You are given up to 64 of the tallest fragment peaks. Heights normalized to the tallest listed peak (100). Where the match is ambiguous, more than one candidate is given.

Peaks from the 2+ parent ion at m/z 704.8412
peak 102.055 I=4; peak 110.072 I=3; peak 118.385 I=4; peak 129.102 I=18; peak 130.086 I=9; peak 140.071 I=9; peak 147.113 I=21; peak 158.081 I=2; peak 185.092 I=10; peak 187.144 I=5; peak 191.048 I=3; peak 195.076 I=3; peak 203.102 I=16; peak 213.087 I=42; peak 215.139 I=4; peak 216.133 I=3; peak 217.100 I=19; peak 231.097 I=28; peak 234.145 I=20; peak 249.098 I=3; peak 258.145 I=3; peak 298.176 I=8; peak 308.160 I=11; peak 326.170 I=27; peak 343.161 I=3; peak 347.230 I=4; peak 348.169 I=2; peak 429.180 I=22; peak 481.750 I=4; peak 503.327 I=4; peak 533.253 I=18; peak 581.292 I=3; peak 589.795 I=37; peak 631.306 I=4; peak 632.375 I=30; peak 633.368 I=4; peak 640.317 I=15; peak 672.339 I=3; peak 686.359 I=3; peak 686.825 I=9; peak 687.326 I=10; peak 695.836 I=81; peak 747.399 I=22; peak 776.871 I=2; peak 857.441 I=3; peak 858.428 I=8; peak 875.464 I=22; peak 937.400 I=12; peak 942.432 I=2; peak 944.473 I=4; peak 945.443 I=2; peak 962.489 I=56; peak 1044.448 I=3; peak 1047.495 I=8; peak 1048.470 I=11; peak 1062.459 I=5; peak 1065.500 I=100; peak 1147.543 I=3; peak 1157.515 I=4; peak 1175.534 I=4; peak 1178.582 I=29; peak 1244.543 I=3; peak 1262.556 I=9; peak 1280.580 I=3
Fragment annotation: 102.055 [a1], 129.102 [y1-H2O], 130.086 [y1-NH3], 147.113 [y1], 187.144 [int(TI-CO)], 191.048 [int(CS)], 203.102 [a2], 213.087 [b2-H2O], 215.139 [int(TI)], 216.133 [y2-H2O], 217.100 [int(IC)], 231.097 [b2], 234.145 [y2], 326.170 [b3-H2O], 347.230 [y3], 429.180 [b4-H2O], 481.750 [y8++], 503.327 [y4], 533.253 [y9++], 589.795 [y10++], 631.306 [y11-H2O++], 632.375 [y5], 640.317 [y11++], 695.836 [precursor-H2O++], 747.399 [y6], 857.441 [y7-H2O], 858.428 [y7-NH3], 875.464 [y7], 944.473 [y8-H2O], 962.489 [y8], 1044.448 [b9-H2O], 1047.495 [y9-H2O], 1048.470 [y9-NH3], 1062.459 [b9], 1065.500 [y9], 1147.543 [a10], 1157.515 [b10-H2O], 1175.534 [b10], 1178.582 [y10], 1244.543 [b11-H2O], 1262.556 [b11]
Potential peptides:
1. ETICSQDERISK (prob. 99%)
Mods: none | Share of listed intensity explained: 86% | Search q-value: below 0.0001 | Organism: Mus musculus | Measured neutral mass: 1407.668 Da

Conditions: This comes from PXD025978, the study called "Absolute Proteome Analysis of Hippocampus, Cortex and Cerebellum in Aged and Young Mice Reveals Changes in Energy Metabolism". The sample originates from Mus musculus. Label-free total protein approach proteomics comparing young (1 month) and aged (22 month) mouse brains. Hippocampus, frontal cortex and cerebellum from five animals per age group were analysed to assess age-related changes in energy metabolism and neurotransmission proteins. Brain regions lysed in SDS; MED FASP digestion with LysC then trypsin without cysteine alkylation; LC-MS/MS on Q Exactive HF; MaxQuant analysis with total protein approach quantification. Sample details: strain: C57BL/10J; extract: SDS lysate, MED FASP LysC and trypsin digest. The sample was digested using trypsin. For these measurements the instrument was Q Exactive HF and fragmentation was done by HCD.